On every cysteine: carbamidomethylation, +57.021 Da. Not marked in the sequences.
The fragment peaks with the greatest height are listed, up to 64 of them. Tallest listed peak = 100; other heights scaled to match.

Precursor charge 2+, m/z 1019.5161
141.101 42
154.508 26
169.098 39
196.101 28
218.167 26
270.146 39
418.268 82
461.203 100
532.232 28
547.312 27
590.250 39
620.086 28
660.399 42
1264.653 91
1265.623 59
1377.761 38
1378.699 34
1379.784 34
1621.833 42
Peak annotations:
m/z 141.101: a2
m/z 169.098: b2
m/z 270.146: b3
m/z 418.268: y4
m/z 461.203: internal-PTFD
m/z 532.232: b5
m/z 547.312: y5
m/z 590.250: internal-PTFDE
m/z 660.399: y6
m/z 1264.653: y12
m/z 1377.761: y13
m/z 1621.833: y15
Best match: APTFDELSTSSEILETGIK (very high, 99%)
Formula: C89H144N20O34 | Calculated monoisotopic mass: 2037.0154 Da | Intensity explained: 72% | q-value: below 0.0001 | Species: Streptococcus pneumoniae | Neutral mass: 2037.018 Da | Order not fixed by the main ion series: A1-P2, S8-I13, T16-K19

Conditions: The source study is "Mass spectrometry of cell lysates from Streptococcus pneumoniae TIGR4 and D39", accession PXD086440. Species listed for the study: Streptococcus pneumoniae TIGR4 and Streptococcus pneumoniae D39. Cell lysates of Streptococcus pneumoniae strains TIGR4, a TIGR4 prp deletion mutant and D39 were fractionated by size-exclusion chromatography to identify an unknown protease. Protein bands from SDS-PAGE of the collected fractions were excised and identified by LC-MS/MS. Sample conditions: strain: TIGR4; genotype: wild type; material: cell lysate; extract: size-exclusion fractions 4-5, >10 kDa, SDS-PAGE band. Proteins were digested with trypsin. Spectra from Q Exactive HF.